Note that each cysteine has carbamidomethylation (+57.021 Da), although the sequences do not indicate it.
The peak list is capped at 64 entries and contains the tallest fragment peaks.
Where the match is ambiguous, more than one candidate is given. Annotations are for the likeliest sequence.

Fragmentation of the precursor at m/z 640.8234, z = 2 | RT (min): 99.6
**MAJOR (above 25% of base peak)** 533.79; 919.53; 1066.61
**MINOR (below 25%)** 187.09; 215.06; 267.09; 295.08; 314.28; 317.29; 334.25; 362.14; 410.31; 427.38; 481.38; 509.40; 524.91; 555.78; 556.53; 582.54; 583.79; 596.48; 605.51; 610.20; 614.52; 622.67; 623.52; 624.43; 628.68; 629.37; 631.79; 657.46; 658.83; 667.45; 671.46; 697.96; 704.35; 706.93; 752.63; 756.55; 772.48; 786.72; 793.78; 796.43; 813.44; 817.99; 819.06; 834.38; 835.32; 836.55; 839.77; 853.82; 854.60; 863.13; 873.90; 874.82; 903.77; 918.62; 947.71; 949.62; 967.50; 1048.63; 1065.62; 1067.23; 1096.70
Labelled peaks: a2+ = 187.09 | y2+ = 314.28 | a3+ = 334.25 | y3-NH3+ = 410.31 | y3+ = 427.38 | a4+ = 481.38 | b4+ = 509.40 | y8++ = 533.79 | y4+ = 556.53 | b5+ = 624.43 | y5+ = 657.46 | y6+ = 772.48 | b7+ = 854.60 | y7+ = 919.53 | b8+ = 967.50 | y8-H2O+ = 1048.63 | y8+ = 1066.61 | b9+ = 1096.70
Candidate: TIFFDTEIER[Label:13C(6)15N(4)]
Est. probability: 99%
Not ruled out: nothing close
Calculated monoisotopic mass: 1279.6324 Da
Precursor error: -0.1 ppm
Intensity explained: 61%
Bond coverage: 8 of 9
Protein's organism: Staphylococcus aureus
Neutral mass: 1279.632 Da
Residues the ladder does not order: T1-I2

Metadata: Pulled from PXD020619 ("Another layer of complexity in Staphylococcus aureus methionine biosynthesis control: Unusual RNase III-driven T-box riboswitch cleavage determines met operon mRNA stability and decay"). The origin of the sample is Staphylococcus aureus subsp. aureus str. Newman. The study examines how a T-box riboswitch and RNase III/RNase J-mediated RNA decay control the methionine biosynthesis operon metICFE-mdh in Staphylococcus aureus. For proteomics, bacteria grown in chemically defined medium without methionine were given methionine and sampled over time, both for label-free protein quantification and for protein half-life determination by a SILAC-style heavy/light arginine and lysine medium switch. Protein digestion was performed with trypsin. Fragmentation | CID. Fragment m/z values are accurate only to about 0.5.